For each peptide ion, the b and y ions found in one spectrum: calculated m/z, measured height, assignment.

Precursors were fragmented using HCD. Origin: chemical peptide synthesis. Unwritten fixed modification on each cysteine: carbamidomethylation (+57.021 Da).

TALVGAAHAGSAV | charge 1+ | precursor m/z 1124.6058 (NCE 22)
(541.273,68) "y6"
(584.340,12) "b7"
(612.310,27) "y7"
(683.347,12) "y8"
(721.399,63) "b8"
(740.369,33) "y9"
(792.436,100) "b9"
(839.437,15) "y10"
(849.458,27) "b10"
(936.490,52) "b11"
(952.521,13) "y11"
(1007.527,77) "b12"

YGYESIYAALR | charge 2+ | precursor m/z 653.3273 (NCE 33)
(175.119,24) "y1"
(221.092,35) "b2"
(288.203,7) "y2"
(297.174,1) "y5^2+"
(359.240,13) "y3"
(384.155,17) "b3"
(430.277,26) "y4"
(513.198,5) "b4"
(593.341,84) "y5"
(600.230,2) "b5"
(706.425,33) "y6"
(793.457,100) "y7"
(922.499,59) "y8"
(1085.563,15) "y9"
(1142.584,32) "y10"

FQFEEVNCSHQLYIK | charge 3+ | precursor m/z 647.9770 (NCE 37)
(147.113,68) "y1"
(260.197,45) "y2"
(276.134,100) "b2"
(401.235,3) "y6^2+"
(423.203,6) "b3"
(423.260,26) "y3"
(524.766,8) "y8^2+"
(536.344,19) "y4"
(581.787,20) "y9^2+"
(631.322,10) "y10^2+"
(664.403,19) "y5"
(695.843,3) "y11^2+"
(760.364,5) "y12^2+"
(801.462,23) "y6"
(833.898,4) "y13^2+"
(888.494,22) "y7"
(1048.524,22) "y8"
(1162.567,37) "y9"
(1261.636,13) "y10"
(1390.678,7) "y11"

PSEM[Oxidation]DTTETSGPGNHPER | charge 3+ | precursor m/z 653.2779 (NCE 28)
(175.119,24) "y1"
(185.092,30) "b2"
(269.640,10) "y4^2+"
(314.135,19) "b3"
(401.214,96) "y3"
(403.699,100) "y7^2+"
(432.210,50) "y8^2+"
(461.170,17) "b4"
(475.726,42) "y9^2+"
(526.249,43) "y10^2+"
(538.273,30) "y4"
(576.197,18) "b5"
(590.771,12) "y11^2+"
(641.295,29) "y12^2+"
(652.316,11) "y5"
(691.818,23) "y13^2+"
(749.332,26) "y14^2+"
(778.292,18) "b7"
(779.310,35) "b15^2+"
(806.390,67) "y7"
(822.850,32) "y15^2+"
(863.412,60) "y8"
(887.371,50) "y16^2+"
(907.335,28) "b8"
(930.887,75) "y17^2+"
(950.444,30) "y9"
(1051.492,20) "y10"
(1152.436,13) "b11"

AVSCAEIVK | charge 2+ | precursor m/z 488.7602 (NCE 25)
(147.113,4) "y1"
(171.113,30) "b2"
(246.181,3) "y2"
(258.145,3) "b3"
(359.265,2) "y3"
(360.191,1) "y6^2+"
(403.707,22) "y7^2+"
(418.175,1) "b4"
(453.242,4) "y8^2+"
(488.308,2) "y4"
(489.213,1) "b5"
(559.345,10) "y5"
(618.255,1) "b6"
(719.376,10) "y6"
(731.339,1) "b7"
(806.408,100) "y7"
(830.408,1) "b8"
(905.476,1) "y8"

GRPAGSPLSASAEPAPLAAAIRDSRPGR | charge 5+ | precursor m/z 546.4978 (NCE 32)
(165.100,1) "y3^2+"
(175.119,9) "y1"
(214.130,3) "b2"
(263.640,4) "b6^2+"
(286.667,72) "y5^2+"
(312.167,58) "b7^2+"
(329.193,5) "y3"
(368.709,18) "b8^2+"
(412.225,17) "b9^2+"
(428.249,2) "y12^3+"
(439.241,8) "b5"
(447.743,6) "b10^2+"
(460.600,62) "y13^3+"
(484.279,13) "y14^3+"
(491.259,5) "b11^2+"
(514.291,5) "y9^2+"
(516.630,100) "y15^3+"
(526.273,51) "b6"
(526.778,4) "b12^2+"
(549.810,4) "y10^2+"
(559.645,6) "y16^3+"
(572.326,7) "y5"
(583.324,3) "y17^3+"
(585.329,7) "y11^2+"
(591.299,4) "b13^2+"
(612.334,17) "y18^3+"
(636.013,2) "y19^3+"
(641.871,5) "y12^2+"
(665.024,4) "y20^3+"
(687.353,2) "y6"
(690.397,55) "y13^2+"
(725.916,12) "y14^2+"
(736.410,19) "b8"
(774.442,83) "y15^2+"
(823.442,7) "b9"
(838.963,9) "y16^2+"
(874.482,4) "y17^2+"
(894.479,5) "b10"
(917.998,3) "y18^2+"
(981.511,2) "b11"

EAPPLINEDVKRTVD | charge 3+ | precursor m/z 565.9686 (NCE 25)
(134.045,3) "y1"
(201.087,8) "b2"
(233.113,1) "y2"
(298.140,1) "b3"
(309.682,1) "y5^2+"
(359.216,19) "y6^2+"
(416.730,2) "y7^2+"
(481.251,2) "y8^2+"
(490.262,6) "y4"
(538.273,26) "y9^2+"
(594.815,26) "y10^2+"
(618.357,1) "y5"
(651.357,11) "y11^2+"
(699.883,100) "y12^2+"
(717.425,5) "y6"
(748.409,62) "y13^2+"
(783.928,1) "y14^2+"
(1075.538,1) "y9"

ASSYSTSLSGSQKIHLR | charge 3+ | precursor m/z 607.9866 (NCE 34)
(159.076,28) "b2"
(175.119,72) "y1"
(288.203,14) "y2"
(425.262,35) "y3"
(469.780,8) "y8^2+"
(513.296,42) "y9^2+"
(538.346,28) "y4"
(569.838,21) "y10^2+"
(613.354,46) "y11^2+"
(663.878,57) "y12^2+"
(666.441,19) "y5"
(707.394,100) "y13^2+"
(788.926,30) "y14^2+"
(794.500,13) "y6"
(824.420,6) "b16^2+"
(832.442,41) "y15^2+"
(875.958,11) "y16^2+"
(881.532,12) "y7"
(938.553,39) "y8"
(1025.585,55) "y9"
(1138.669,12) "y10"
(1225.701,9) "y11"